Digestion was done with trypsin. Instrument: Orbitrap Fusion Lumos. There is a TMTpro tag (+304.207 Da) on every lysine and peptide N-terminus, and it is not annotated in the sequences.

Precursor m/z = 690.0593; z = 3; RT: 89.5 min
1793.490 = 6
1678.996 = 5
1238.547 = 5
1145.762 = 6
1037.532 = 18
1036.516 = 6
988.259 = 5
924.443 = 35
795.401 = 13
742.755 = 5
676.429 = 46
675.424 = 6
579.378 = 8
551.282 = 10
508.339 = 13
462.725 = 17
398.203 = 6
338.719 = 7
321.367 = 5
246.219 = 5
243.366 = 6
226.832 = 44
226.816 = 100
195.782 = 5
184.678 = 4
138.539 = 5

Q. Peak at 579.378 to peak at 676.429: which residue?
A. The interval measures 97.051 and matches proline (P), residue mass 97.053.

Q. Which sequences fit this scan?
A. DMPFELIEIPAGK (confidence 99%)

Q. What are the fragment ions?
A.
| m/z | ion |
|---|---|
| 508.339 | y2 +GK |
| 579.378 | y3 +A |
| 676.429 | y4 +P |
| 338.719 | y4(2+) |
| 551.282 | b2 +DM |
| 795.401 | b4 +PF |
| 924.443 | b5 +E |
| 1037.532 | b6 +L |

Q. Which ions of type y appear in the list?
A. y2, y3 and y4.

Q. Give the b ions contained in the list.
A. b2, b4, b5 and b6.

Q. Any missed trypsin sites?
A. It has none.